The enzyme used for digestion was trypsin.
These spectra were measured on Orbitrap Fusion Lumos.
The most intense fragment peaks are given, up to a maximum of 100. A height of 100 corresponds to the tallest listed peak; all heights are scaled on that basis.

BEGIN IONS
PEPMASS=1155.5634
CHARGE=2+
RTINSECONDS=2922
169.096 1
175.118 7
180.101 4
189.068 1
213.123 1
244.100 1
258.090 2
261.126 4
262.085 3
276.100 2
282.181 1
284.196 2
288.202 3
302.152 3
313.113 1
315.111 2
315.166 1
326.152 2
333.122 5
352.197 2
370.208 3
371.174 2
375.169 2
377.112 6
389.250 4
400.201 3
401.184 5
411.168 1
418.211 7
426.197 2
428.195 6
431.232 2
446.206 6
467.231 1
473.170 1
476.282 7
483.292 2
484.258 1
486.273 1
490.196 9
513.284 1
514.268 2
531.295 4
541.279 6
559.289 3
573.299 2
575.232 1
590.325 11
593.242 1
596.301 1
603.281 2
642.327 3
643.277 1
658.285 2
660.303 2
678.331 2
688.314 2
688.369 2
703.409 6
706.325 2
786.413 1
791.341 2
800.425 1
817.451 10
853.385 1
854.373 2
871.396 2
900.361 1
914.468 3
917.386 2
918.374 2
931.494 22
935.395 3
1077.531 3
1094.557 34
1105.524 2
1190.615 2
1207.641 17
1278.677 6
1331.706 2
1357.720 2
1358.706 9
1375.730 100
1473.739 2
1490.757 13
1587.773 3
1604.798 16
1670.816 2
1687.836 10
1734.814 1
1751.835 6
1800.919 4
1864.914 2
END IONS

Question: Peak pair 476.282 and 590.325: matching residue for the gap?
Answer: Taking the difference yields 114.043, in agreement with asparagine (N), residue mass 114.043.

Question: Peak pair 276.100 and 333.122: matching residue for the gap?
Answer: Delta = 57.022; match: glycine (G) (residue mass 57.021).

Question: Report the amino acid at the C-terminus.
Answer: Arginine, symbol R.

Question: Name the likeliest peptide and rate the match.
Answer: GSMGLLM[Oxidation]NDPALYNNLNSTLR, probability 99%

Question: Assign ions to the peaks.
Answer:
y1	175.118
y2	288.202
y3	389.250
y4	476.282
y5	590.325
y6	703.409
y7	817.451
y8	931.494
y9	1094.557
y10	1207.641
y11	1278.677
y12	1375.730
y12 2+	688.369
y13	1490.757
y14	1604.798
y15	1751.835
y16	1864.914
b3	276.100
b4	333.122
b5	446.206
b6	559.289
b7	706.325
b9	935.395
y5-NH3	573.299
y7-NH3	800.425
y8-NH3	914.468
y9-NH3	1077.531
y10-NH3	1190.615
y12-H2O	1357.720
y12-NH3	1358.706
y13-NH3	1473.739
y14-NH3	1587.773
y15-CH4SO	1687.836
y15-NH3	1734.814
y16-CH4SO	1800.919
b3-H2O	258.090
b4-H2O	315.111
b5-H2O	428.195
b6-H2O	541.279
b7-CH4SO	642.327
b7-H2O	688.314
b9-CH4SO	871.396
b9-H2O	917.386
b9-NH3	918.374
a5	418.211
a6	531.295
a7	678.331
int(PA)	169.096
int(MG)	189.068
int(LM[Oxidation])	261.126
int(M[Oxidation]N)	262.085
int(PAL)	282.181
int(GLL)	284.196
int(MGL)	302.152
int(LNS)	315.166
int(LM[Oxidation]N)	375.169
int(M[Oxidation]ND)	377.112
int(GLLM[Oxidation])	431.232
int(LM[Oxidation]ND)	490.196

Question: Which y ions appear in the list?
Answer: y1, y2, y3, y4, y5, y6, y7, y8, y9, y10, y11, y12, y13, y14, y15 and y16.

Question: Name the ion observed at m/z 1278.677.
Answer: It is y11 at m/z 1278.677: the last 11 residues (ALYNNLNSTLR), charge 1+.

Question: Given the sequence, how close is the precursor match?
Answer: Compared with the calculated m/z (1155.5645), the error amounts to -0.9 ppm.

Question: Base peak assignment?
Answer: The m/z 1375.730 peak is y12, meaning the last 12 residues (PALYNNLNSTLR), charge 1+.